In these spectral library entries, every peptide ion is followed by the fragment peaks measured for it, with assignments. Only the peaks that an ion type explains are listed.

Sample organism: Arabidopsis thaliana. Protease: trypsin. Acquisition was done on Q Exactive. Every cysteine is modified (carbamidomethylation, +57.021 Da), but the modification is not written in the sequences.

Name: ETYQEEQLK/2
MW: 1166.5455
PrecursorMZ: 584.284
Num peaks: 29
129.103 223 y1-H2O
130.087 123 y1-NH3
136.077 999 immonium Y
147.114 255 y1
203.104 92 a2
213.088 197 b2-H2O
231.099 68 b2
240.099 40 QE-H2O internal
242.188 33 y2-H2O
258.110 85 QE internal
260.198 143 y2
292.132 122 YQ internal
369.141 91 QEE-H2O internal
370.247 49 y3-H2O
371.232 97 y3-NH3
376.152 64 b3-H2O
378.700 43 y6-H2O^2
387.152 110 QEE internal
388.256 64 y3
393.180 46 TYQ internal
460.724 40 y7-NH3^2
499.290 70 y4-H2O
517.302 155 y4
628.337 90 y5-H2O
646.344 387 y5
756.397 77 y6-H2O
757.379 372 y6-NH3
774.404 229 y6
937.468 188 y7
Conf.: 99%